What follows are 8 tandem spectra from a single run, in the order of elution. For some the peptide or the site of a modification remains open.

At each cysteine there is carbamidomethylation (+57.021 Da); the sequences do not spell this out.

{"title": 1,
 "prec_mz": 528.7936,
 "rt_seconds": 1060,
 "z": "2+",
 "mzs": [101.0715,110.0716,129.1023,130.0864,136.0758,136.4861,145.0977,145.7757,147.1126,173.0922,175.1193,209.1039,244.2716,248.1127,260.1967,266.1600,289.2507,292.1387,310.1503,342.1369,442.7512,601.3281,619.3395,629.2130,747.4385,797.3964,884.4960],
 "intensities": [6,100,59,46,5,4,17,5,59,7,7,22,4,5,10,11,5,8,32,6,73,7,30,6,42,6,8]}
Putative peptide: TAHKNGSTLK
Confidence in the match: 99%
Modified residues: none
Monoisotopic mass: 1055.5724 Da
Error: +0.3 ppm
Cleavages seen: 5 of 9
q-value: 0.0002
Peak identities: 110.0716 is immonium H, 129.1023 is y(1)-18, 130.0864 is y(1)-17, 145.0977 is a(2), 147.1126 is y(1), 173.0922 is b(2), 209.1039 is internal AH, 260.1967 is y(2), 266.1600 is internal HK, 292.1387 is b(3)-18, 310.1503 is b(3), 442.7512 is y(8)^2+, 601.3281 is y(6)-18, 619.3395 is y(6), 747.4385 is y(7), 797.3964 is b(8), 884.4960 is y(8)

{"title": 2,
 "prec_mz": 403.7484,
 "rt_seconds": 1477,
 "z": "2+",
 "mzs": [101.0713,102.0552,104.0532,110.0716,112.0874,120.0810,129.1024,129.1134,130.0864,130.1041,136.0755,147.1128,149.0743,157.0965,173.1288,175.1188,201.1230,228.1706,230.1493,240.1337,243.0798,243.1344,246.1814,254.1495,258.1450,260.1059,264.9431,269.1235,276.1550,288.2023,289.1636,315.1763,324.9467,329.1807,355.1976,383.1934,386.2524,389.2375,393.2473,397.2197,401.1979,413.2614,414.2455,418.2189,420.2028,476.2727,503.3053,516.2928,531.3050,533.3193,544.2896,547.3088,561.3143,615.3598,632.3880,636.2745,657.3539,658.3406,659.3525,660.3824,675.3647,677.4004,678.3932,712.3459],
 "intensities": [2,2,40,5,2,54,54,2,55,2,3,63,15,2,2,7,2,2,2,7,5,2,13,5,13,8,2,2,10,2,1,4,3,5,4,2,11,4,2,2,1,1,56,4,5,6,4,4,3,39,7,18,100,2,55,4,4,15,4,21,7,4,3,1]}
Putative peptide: RASVFVK
Confidence in the match: 95%
Modified residues: none
Monoisotopic mass: 805.4810 Da
Error: +1.5 ppm
Cleavages seen: 4 of 6
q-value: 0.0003
Peak identities: 112.0874 is immonium R-17, 120.0810 is immonium F, 129.1024 is y(1)-18, 129.1134 is a(1), 130.0864 is y(1)-17, 130.1041 is y(1)-18 iso1, 147.1128 is y(1), 228.1706 is y(2)-18, 240.1337 is internal ASV-18, 246.1814 is y(2), 258.1450 is internal ASV, 315.1763 is b(3), 386.2524 is a(4), 393.2473 is y(3), 397.2197 is b(4)-17, 414.2455 is b(4), 533.3193 is a(5), 544.2896 is b(5)-17, 561.3143 is b(5), 632.3880 is a(6), 660.3824 is b(6)

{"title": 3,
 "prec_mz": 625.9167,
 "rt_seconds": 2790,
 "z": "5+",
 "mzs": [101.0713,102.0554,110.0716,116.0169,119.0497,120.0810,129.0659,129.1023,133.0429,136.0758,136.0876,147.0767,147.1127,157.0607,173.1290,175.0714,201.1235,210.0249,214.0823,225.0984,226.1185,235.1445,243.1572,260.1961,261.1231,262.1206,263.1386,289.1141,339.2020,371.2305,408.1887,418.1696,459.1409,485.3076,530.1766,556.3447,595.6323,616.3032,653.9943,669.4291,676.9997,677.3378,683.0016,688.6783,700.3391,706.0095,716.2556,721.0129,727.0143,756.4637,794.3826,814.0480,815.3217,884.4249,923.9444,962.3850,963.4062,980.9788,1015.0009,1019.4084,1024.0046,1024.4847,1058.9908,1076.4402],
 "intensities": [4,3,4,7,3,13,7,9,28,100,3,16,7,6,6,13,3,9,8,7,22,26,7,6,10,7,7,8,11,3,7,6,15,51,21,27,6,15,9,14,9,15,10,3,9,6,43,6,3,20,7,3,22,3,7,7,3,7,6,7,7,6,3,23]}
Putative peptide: YVSHGATGKGNDQVRFELSCYSLAPQIK
Confidence in the match: 90%
Modified residues: only the fixed ones
Monoisotopic mass: 3124.5400 Da
Error: +2.3 ppm
Cleavages seen: 10 of 27
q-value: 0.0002
Peak identities: 101.0713 is immonium Q, 102.0554 is immonium E, 110.0716 is immonium H, 120.0810 is immonium F, 129.0659 is internal GA, 129.1023 is y(1)-18, 133.0429 is immonium C(cam), 136.0758 is immonium Y, 147.1127 is y(1), 173.1290 is internal LS-28, 201.1235 is internal LS, 225.0984 is internal SH, 226.1185 is internal PQ, 235.1445 is a(2), 243.1572 is y(4)^2+, 260.1961 is y(2), 263.1386 is b(2), 339.2020 is internal PQI, 371.2305 is y(3)-17, 485.3076 is y(4), 556.3447 is y(5), 616.3032 is b(17)^3+, 653.9943 is b(18)^3+, 669.4291 is y(6), 683.0016 is b(19)^3+, 756.4637 is y(7), 884.4249 is b(9)-17, 923.9444 is b(17)^2+, 1015.0009 is b(19)-18^2+, 1024.0046 is b(19)^2+

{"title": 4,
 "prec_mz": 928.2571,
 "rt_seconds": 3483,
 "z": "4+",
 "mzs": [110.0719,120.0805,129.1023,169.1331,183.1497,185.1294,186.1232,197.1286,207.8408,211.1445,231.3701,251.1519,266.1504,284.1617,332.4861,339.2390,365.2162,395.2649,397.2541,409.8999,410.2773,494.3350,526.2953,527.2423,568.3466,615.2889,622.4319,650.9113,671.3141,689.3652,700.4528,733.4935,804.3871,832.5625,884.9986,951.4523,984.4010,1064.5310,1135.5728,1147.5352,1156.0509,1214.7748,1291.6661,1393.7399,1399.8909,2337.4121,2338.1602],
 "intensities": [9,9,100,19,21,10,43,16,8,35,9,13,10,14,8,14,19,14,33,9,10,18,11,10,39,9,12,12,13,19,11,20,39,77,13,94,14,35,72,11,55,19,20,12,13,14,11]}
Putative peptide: GKPVSVPLKPLIAVPTTSGTGSETTGVAIFDYEHLK
Confidence in the match: 90%
Modified residues: none
Monoisotopic mass: 3708.9978 Da
Error: +0.4 ppm
Cleavages seen: 13 of 35
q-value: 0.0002
Peak identities: 110.0719 is immonium H, 120.0805 is immonium F, 129.1023 is y(1)-18, 169.1331 is internal PV-28, 183.1497 is internal PL-28, 185.1294 is internal IA, 186.1232 is b(2), 197.1286 is internal PV, 211.1445 is internal PL, 266.1504 is b(3)-17, 284.1617 is internal PVS, 339.2390 is internal PLK, 365.2162 is b(4)-17, 395.2649 is internal PLIA, 397.2541 is y(3), 494.3350 is internal PLIAV, 526.2953 is y(4), 568.3466 is b(6), 650.9113 is b(13)^2+, 671.3141 is y(19)^3+, 689.3652 is y(5), 700.4528 is b(14)^2+, 804.3871 is y(6), 951.4523 is y(7), 1064.5310 is y(8), 1135.5728 is y(9), 1147.5352 is y(22)-17^2+, 1156.0509 is y(22)^2+, 1291.6661 is y(11), 1399.8909 is b(14)

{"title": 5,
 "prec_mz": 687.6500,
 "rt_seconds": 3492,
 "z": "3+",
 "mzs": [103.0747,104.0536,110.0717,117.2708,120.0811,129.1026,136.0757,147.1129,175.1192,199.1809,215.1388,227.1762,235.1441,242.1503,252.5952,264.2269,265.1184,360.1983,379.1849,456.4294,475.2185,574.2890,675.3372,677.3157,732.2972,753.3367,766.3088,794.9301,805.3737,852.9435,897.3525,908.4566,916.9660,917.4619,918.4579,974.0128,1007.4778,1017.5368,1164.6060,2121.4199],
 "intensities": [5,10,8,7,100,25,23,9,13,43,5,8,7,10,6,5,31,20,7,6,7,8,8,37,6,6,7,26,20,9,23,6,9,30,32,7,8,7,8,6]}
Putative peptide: M(ox)KIDDM(ox)MFVLQGQWMR
Confidence in the match: 70%
Close rivals: M(ox)KIDDMM(ox)FVLQGQWMR (prob. 10%); MKIDDM(ox)M(ox)FVLQGQWMR (prob. 5%)
The doubt is over which residue is modified.
Peak identities (first sequence): 104.0536 is immonium M, 120.0811 is immonium F, 175.1192 is y(1), 242.1503 is internal LQ, 475.2185 is y(3)-17, 574.2890 is y(9)-17^2+, 677.3157 is y(5), 766.3088 is b(6), 805.3737 is y(6), 897.3525 is b(7), 918.4579 is y(7), 1017.5368 is y(8), 1164.6060 is y(9)

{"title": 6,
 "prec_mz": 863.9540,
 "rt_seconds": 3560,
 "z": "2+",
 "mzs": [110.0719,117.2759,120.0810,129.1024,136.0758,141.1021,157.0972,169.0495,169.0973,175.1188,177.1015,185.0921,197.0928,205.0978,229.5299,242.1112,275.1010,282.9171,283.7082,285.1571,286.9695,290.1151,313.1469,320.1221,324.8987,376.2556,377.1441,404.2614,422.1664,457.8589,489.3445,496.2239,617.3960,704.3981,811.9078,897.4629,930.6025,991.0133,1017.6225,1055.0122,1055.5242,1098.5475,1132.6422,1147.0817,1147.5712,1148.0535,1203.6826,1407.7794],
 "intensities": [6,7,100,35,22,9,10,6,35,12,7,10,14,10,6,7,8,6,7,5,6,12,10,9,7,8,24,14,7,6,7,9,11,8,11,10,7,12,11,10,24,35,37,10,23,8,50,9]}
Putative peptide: DGFGFADSTVLQLTKK
Confidence in the match: 99%
Modified residues: none
Monoisotopic mass: 1725.8938 Da
Error: -0.2 ppm
Cleavages seen: 9 of 15
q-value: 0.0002
Peak identities: 120.0810 is immonium F, 129.1024 is y(1)-18, 320.1221 is b(3), 376.2556 is y(3), 377.1441 is b(4), 489.3445 is y(4), 617.3960 is y(5), 704.3981 is y(13)^2+, 930.6025 is y(8), 1017.6225 is y(9), 1132.6422 is y(10), 1203.6826 is y(11), 1407.7794 is y(13)

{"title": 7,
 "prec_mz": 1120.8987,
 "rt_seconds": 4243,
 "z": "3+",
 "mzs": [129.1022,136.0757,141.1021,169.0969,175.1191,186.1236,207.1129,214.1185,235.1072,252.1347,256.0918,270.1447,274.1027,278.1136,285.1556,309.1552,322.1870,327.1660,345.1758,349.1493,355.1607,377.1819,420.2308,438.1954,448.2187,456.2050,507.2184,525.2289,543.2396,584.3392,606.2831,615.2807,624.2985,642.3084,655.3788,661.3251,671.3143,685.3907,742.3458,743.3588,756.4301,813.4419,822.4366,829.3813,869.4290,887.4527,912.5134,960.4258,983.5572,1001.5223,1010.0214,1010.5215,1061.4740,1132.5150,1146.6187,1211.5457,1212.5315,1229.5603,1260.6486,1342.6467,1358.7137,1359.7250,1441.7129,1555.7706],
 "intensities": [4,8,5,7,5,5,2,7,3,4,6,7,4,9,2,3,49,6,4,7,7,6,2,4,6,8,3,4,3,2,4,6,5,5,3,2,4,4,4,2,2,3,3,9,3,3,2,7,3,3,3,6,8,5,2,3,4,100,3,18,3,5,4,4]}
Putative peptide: EGSVTSVNLTKLEGGVAYNVIPATMSASFDFR
Confidence in the match: 90%
Modified residues: none
Monoisotopic mass: 3359.6708 Da
Error: +1.0 ppm
Cleavages seen: 15 of 31
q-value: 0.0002
Peak identities: 136.0757 is immonium Y, 141.1021 is internal PA-28, 169.0969 is internal PA, 175.1191 is y(1), 186.1236 is internal VN-28, 207.1129 is internal AY-28, 214.1185 is internal VN, 235.1072 is internal AY, 252.1347 is internal PAT-18, 256.0918 is b(3)-18, 270.1447 is internal PAT, 274.1027 is b(3), 278.1136 is internal YN, 285.1556 is internal GGVA, 322.1870 is y(2), 345.1758 is internal GSVT, 349.1493 is internal AYN, 355.1607 is b(4)-18, 377.1819 is internal YNV, 448.2187 is internal VAYN, 456.2050 is b(5)-18, 543.2396 is b(6)-18, 606.2831 is y(11)-18^2+, 615.2807 is y(11)^2+, 642.3084 is b(7)-18, 671.3143 is y(5), 742.3458 is y(6), 829.3813 is y(7), 869.4290 is b(9)-18, 887.4527 is b(9), 960.4258 is y(8), 1010.0214 is b(20)^2+, 1010.5215 is b(20)^2+ iso1, 1061.4740 is y(9), 1132.5150 is y(10), 1211.5457 is y(11)-18, 1212.5315 is y(11)-17, 1229.5603 is y(11), 1342.6467 is y(12), 1358.7137 is b(13), 1359.7250 is b(13) iso1, 1441.7129 is y(13), 1555.7706 is y(14)

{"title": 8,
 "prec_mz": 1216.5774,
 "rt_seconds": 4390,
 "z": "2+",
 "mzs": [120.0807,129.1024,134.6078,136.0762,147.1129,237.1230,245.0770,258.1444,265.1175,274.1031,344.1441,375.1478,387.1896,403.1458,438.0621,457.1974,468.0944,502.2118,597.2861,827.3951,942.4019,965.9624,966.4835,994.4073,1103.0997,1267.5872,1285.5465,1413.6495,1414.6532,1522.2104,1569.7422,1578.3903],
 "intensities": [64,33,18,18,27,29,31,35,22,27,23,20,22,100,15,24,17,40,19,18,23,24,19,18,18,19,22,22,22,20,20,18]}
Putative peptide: SADEVLFTGVKEVDDFFEQEK
Confidence in the match: 90%
Modified residues: none
Monoisotopic mass: 2431.1431 Da
Error: -1.2 ppm
Cleavages seen: 9 of 20
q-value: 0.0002
Peak identities: 120.0807 is immonium F, 129.1024 is y(1)-18, 147.1129 is y(1), 245.0770 is internal DE, 258.1444 is y(2)-18, 274.1031 is b(3), 344.1441 is internal DEV, 375.1478 is a(4), 387.1896 is y(3)-17, 403.1458 is b(4), 502.2118 is b(5), 597.2861 is b(6)-18, 827.3951 is y(6), 942.4019 is y(7), 965.9624 is y(16)^2+, 1285.5465 is y(10), 1413.6495 is y(11), 1414.6532 is y(11) iso1, 1569.7422 is y(13)

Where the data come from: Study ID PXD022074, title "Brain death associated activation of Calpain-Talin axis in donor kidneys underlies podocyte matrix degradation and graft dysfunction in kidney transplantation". Taxon: Homo sapiens. Conditions of this sample: run type: fraction series; material: kidney cortex biopsy, pooled; fraction: gel slice 14. Protease used: trypsin. The peptides were measured on Q Exactive HF.